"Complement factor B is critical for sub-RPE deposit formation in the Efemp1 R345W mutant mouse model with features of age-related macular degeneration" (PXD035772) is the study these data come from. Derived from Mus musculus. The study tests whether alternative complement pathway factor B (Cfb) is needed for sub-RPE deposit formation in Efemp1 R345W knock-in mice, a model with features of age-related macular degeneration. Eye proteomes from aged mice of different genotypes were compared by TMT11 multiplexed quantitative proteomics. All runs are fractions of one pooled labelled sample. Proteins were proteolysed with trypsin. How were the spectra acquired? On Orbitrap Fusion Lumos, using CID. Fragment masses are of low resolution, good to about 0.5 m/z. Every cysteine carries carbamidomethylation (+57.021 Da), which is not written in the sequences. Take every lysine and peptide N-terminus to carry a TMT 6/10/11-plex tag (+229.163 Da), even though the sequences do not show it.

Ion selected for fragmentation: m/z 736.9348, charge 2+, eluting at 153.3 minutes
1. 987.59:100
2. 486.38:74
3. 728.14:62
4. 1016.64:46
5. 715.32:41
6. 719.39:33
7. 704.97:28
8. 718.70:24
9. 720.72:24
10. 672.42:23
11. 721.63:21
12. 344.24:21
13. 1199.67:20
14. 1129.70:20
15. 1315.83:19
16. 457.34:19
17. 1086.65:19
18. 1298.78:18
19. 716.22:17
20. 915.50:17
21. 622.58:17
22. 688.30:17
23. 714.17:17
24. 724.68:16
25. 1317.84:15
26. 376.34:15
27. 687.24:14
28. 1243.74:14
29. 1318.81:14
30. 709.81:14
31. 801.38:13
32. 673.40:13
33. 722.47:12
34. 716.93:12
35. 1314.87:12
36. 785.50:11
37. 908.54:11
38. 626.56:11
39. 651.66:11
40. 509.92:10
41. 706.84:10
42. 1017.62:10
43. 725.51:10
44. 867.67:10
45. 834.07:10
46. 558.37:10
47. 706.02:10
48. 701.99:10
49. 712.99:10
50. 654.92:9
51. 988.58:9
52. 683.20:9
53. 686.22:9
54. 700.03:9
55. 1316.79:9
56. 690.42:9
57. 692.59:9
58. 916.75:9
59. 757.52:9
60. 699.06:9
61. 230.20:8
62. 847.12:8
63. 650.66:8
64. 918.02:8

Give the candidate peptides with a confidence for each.
NITNLSDVIVR (99%)

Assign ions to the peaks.
987.59 is b7, 486.38 is y4, 728.14 is p-H2O++, 1016.64 is y9, 672.42 is b4, 344.24 is b1, 1199.67 is b9, 1129.70 is y10, 457.34 is b2, 1086.65 is b8, 1298.78 is b10, 915.50 is y8, 688.30 is y6, 801.38 is y7, 673.40 is b4 iso1, 785.50 is b5, 1017.62 is y9 iso1, 558.37 is b3, 988.58 is b7 iso1, 757.52 is a5